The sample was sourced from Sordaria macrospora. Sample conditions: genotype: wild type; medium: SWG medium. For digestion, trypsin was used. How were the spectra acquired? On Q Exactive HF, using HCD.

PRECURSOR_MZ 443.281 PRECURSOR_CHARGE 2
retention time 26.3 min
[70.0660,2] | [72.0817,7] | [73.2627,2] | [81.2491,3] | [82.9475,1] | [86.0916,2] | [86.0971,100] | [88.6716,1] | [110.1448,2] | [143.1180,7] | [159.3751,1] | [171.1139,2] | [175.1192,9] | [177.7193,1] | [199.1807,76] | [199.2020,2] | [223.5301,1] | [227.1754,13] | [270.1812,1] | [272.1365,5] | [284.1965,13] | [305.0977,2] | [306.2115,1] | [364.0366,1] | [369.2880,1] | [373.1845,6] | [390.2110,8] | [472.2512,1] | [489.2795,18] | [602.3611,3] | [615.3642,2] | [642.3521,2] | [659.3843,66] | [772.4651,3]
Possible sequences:
  LIGIVTNR	almost certain
PTMs: none
Chemical formula: C39H72N12O11
Calculated mass: 884.5444 Da
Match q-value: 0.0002
Protein's organism: Sordaria macrospora
Residues the ladder does not order: T6-N7
Fragment ions:
86.10  immonium L/I
199.18  a2
659.38  y6
489.28  y4
227.18  b2
284.20  b3
175.12  y1
390.21  y3
143.12  internal IG-CO
72.08  immonium V
373.18  y3-NH3
272.14  y2-NH3
772.47  y7
602.36  y5
171.11  internal IG
642.35  y6-NH3
270.18  internal GIV
472.25  y4-NH3